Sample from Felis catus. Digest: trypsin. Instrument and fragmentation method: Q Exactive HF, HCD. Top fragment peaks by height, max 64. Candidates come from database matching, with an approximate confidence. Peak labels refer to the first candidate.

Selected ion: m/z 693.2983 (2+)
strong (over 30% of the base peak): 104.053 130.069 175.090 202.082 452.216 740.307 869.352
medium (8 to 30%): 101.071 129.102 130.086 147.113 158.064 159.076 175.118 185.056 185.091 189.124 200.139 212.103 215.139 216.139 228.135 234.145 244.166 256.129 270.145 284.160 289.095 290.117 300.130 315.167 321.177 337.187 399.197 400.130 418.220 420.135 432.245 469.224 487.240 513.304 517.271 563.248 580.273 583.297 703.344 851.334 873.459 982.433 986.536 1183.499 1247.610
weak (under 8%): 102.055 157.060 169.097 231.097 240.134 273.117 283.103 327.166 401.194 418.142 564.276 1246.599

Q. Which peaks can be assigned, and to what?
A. 147.113 is y1; 234.145 is y2; 321.177 is y3; 452.216 is y4; 580.273 is y5; 740.307 is y6; 869.352 is y7; 982.433 is y8; 1183.499 is y10; 290.117 is b3; 129.102 is y1-H2O; 130.086 is y1-NH3; 563.248 is y5-NH3; 851.334 is y7-H2O; 175.090 is a2; 273.117 is internal ASN; 315.167 is internal SNL; 400.130 is internal EC[+57.0215]Q-H2O; 418.142 is internal EC[+57.0215]Q; 420.135 is internal C[+57.0215]QM; 101.071 is imm Q; 102.055 is imm E; 104.053 is imm M

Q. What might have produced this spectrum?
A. MASNLEC[+57.0215]QMSSK
Est. probability: 99%